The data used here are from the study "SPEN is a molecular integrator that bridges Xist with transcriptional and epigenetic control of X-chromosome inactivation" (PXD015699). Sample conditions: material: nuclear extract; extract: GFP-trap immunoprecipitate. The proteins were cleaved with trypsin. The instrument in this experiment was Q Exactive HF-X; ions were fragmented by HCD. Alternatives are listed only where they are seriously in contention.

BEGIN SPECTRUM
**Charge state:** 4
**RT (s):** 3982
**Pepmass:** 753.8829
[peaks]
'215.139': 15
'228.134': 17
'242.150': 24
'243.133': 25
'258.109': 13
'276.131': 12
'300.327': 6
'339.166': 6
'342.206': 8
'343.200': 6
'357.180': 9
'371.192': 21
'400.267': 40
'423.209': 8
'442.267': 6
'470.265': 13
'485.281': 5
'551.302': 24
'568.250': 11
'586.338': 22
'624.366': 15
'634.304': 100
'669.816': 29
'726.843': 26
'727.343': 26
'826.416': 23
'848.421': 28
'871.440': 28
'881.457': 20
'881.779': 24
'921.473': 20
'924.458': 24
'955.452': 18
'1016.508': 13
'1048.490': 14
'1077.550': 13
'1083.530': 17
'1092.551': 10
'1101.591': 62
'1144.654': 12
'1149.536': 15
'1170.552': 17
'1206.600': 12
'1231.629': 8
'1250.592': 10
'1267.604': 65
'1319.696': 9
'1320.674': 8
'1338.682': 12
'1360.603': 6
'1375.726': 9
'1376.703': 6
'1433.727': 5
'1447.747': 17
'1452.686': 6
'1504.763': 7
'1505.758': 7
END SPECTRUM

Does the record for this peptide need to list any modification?
No.

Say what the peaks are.
400.27 is y_3, 624.37 is y_5, 826.42 is y_7, 955.45 is y_8, 1083.53 is y_9, 1170.55 is y_10, 1267.60 is y_11, 634.30 is y_11(2+), 423.21 is y_11(3+), 669.82 is y_12(2+), 1452.69 is y_13, 726.84 is y_13(2+), 848.42 is y_22(3+), 881.46 is y_23(3+), 924.46 is y_24(3+), 242.15 is b_3, 371.19 is b_4, 470.27 is b_5, 1144.65 is b_10, 1447.75 is b_13, 1433.73 is b_26(2+), 1250.59 is y_11-NH3, 1206.60 is y_21-H2O(2+), 343.20 is a_4, 442.27 is a_5, 215.14 is internal IE-CO, 228.13 is internal LN, 243.13 is internal IE, 258.11 is internal QE, 339.17 is internal ELN-H2O, 342.21 is internal IEV, 357.18 is internal ELN, 727.34 is y_13(2+)+i

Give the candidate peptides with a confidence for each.
1. GAIEVLIREYSSELNAPSQESDSHPRK	very strong, 99%